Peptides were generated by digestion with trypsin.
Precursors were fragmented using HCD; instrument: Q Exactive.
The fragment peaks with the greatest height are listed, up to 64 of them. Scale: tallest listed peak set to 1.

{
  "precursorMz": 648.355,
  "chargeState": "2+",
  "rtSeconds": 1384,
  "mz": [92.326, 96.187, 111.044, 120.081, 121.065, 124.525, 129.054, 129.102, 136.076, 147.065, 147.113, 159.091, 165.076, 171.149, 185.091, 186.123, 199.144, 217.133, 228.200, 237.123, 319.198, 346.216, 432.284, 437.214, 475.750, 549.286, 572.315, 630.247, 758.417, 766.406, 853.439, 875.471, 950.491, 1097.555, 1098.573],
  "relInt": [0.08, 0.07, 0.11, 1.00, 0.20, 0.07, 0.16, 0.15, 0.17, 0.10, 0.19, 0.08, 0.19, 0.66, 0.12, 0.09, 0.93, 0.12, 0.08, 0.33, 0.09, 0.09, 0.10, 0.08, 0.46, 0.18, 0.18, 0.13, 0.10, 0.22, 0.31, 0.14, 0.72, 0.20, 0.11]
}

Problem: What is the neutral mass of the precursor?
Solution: The value is 1294.695 Da, the product of (m/z − 1.00728) and 2.

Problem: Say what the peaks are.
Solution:
imm. F	120.081
y1-18	129.102
imm. Y	136.076
y1	147.113
a2	171.149
int. PS	185.091
b2	199.144
y3	319.198
b3	346.216
y4	432.284
y9^2	475.750
y10^2	549.286
y7	766.406
y8	853.439
y9	950.491
y10	1097.555

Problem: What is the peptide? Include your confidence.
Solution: VVFPSGNYLTAK
Confidence in the match: secure
Alternatives: nothing close

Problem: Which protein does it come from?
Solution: Uncharacterized protein F15B8.20 (F15B8.20, Q9SVZ3, Arabidopsis thaliana), residues 74 to 85; number of other genes with the same peptide: 5.

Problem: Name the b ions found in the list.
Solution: b2 and b3.

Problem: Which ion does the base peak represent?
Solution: The annotation at m/z 120.081 is imm. F, which stands for the immonium ion of phenylalanine.